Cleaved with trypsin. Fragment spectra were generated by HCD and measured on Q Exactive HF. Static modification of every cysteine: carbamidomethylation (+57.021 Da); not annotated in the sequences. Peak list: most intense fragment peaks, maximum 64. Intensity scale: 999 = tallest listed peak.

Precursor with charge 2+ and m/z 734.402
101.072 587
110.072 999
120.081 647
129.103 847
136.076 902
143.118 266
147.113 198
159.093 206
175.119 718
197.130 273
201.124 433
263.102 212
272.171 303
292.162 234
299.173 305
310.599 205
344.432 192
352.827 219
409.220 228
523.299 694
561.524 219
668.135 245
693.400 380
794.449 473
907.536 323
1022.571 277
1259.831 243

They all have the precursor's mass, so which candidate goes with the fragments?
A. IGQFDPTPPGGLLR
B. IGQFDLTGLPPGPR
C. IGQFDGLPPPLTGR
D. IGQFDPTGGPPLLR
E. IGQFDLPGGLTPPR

B, i.e. IGQFDLTGLPPGPR.

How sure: secure, 99%
Fragment annotation: 101.07 Imm-Q, 120.08 Imm-F, 143.12 a2, 175.12 y1, 263.10 FD internal, 272.17 y2, 299.17 b3, 409.22 y4-NH3, 523.30 y5, 693.40 y7, 794.45 y8, 907.54 y9, 1022.57 y10